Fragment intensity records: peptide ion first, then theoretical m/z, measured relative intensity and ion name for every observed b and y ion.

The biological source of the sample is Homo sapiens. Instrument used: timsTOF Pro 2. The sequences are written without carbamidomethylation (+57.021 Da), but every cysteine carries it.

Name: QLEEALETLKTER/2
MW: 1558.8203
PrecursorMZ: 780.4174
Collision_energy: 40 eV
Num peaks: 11
242.150 667 b2+
405.209 999 y3+
571.272 548 b5+
646.388 999 y5+
684.356 585 b6+
747.436 617 y6+
813.399 861 b7+
876.479 649 y7+
989.563 516 y8+
1189.642 354 y10+
1318.685 566 y11+

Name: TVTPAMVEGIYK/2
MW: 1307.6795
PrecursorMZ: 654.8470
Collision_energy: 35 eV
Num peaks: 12
302.171 837 b3+
310.176 425 y2+
399.224 639 b4+
480.282 483 y4+
609.324 237 y5+
700.370 172 b7+
708.393 999 y6+
839.433 285 y7+
910.470 276 y8+
1007.523 431 y9+
1108.571 204 y10+
1207.639 415 y11+

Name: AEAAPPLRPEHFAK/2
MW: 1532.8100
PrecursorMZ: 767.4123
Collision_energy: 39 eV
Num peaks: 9
272.124 607 b3+
343.161 742 b4+
728.373 506 y6+
806.452 243 b8+
997.558 500 y8+
1032.547 216 b10+
1094.611 432 y9+
1169.606 999 b11+
1191.663 391 y10+

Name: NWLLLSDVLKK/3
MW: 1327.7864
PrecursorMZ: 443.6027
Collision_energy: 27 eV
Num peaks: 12
275.208 636 y2+
301.130 289 b2+
388.292 484 y3+
414.214 799 b3+
458.297 421 y8++
487.360 331 y4+
514.839 820 y9++
602.387 999 y5+
640.382 626 b5+
689.419 352 y6+
802.503 610 y7+
915.587 668 y8+

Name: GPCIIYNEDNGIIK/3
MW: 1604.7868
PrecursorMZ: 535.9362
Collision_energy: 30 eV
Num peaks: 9
428.196 787 b4+
541.280 999 b5+
544.345 526 y5+
589.806 975 y10++
646.348 319 y11++
659.372 463 y6+
704.344 415 b6+
788.415 637 y7+
902.458 333 y8+

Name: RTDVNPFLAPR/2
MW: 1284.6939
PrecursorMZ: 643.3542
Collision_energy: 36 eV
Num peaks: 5
586.294 999 b5+
603.361 506 y5+
700.414 460 y6+
814.457 804 y7+
913.525 551 y8+